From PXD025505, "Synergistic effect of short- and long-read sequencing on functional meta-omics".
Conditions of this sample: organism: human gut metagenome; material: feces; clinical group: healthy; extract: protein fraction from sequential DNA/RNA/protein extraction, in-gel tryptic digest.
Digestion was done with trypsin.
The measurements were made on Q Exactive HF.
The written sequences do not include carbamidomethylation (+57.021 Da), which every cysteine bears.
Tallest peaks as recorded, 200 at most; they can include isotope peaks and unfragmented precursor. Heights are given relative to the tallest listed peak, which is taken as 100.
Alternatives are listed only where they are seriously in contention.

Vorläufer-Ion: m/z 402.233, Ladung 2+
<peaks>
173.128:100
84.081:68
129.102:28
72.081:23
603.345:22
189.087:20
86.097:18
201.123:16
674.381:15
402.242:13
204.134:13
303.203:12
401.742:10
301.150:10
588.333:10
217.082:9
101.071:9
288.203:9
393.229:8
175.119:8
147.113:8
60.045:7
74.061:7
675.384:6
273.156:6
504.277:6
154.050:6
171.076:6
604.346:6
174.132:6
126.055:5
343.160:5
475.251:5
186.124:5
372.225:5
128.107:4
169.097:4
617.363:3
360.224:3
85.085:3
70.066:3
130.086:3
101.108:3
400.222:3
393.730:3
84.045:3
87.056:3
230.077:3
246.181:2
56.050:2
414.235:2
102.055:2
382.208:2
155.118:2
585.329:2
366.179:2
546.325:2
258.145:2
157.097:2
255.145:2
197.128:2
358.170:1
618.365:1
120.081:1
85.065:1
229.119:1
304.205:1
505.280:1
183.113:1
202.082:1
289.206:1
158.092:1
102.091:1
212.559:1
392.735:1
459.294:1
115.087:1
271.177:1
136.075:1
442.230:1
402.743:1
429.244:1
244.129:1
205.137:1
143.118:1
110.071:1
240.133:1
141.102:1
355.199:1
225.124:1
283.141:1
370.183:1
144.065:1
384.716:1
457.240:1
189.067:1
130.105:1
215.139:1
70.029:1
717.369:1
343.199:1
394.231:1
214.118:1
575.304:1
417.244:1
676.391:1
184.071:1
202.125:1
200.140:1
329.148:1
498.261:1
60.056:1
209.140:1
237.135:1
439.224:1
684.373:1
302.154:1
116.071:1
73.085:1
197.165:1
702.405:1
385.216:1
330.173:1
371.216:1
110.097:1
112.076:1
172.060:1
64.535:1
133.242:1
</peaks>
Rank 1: TVGSGVVGK, 99%
Theoretical neutral mass: 802.4549 Da | Explained intensity: 59% | Bond coverage: 6 of 8 | Measured neutral mass: 802.451 Da | Order not shown by the fragments: T1-V2, G5-V6
Labelled peaks: imm. S (60.045), imm. V (72.081), imm. V 13C (73.085), a1 (74.061), imm. K-NH3 (84.081), imm. K-NH3 13C (85.085), imm. K (101.108), y1-H2O (129.102), y1-NH3 (130.086), y1-H2O 13C (130.105), y1 (147.113), internal-VG (157.097), a2 (173.128), a2 13C (174.132), b2-H2O (183.113), internal-GSG-H2O (184.071), y2-H2O (186.124), b2 (201.123), internal-GSG (202.082), b2 13C (202.125), y2 (204.134), y2 13C (205.137), b3-H2O (240.133), internal-VGS (244.129), b3 (258.145), internal-VGSG (301.150), internal-VGSG 13C (302.154), y3 (303.203), y3 13C (304.205), y8-NH3^2+ (343.199), precursor-H2O^2+ (393.229), precursor-H2O^2+ 13C (393.730), precursor-H2O^2+ 13C2 (394.231), y5 (459.294), y6 (546.325), y7-H2O (585.329), y7 (603.345), y7 13C (604.346)